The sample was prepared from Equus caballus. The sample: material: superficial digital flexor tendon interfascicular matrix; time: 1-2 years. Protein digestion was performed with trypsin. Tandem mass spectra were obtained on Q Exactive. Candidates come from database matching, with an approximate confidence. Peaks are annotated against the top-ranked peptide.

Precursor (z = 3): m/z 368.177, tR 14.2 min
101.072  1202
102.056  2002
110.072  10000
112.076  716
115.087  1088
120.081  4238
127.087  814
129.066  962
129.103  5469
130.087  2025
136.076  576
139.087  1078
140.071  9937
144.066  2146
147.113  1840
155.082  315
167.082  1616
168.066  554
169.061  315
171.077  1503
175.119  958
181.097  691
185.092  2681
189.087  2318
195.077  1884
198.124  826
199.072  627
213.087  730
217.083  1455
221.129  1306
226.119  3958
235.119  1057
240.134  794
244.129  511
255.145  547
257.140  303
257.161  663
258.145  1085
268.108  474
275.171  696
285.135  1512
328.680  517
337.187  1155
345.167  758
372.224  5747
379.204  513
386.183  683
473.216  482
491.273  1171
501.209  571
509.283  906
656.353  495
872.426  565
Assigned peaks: 147.113 y1 +K, 275.171 y2 +Q, 372.224 y3 +P, 509.283 y4 +H, 255.145 y4 2+, 656.353 y5 +F, 328.680 y5 2+, 379.204 y6 2+ +T, 872.426 y7 +D, 129.103 y1-H2O, 130.087 y1-NH3, 257.161 y2-H2O, 258.145 y2-NH3, 491.273 y4-H2O, 213.087 b2-H2O, 102.056 a1, 386.183 int(TFH), 501.209 int(DTFH), 101.072 immonium Q, 110.072 immonium H, 120.081 immonium F
Plausible peptides:
  ETDTFHPQK 99%
Mods: none; Calculated monoisotopic mass: 1101.5091 Da; Matched intensity: 48%; Bonds covered: 7 of 8; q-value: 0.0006; Organism: Equus caballus; Observed mass: 1101.509 Da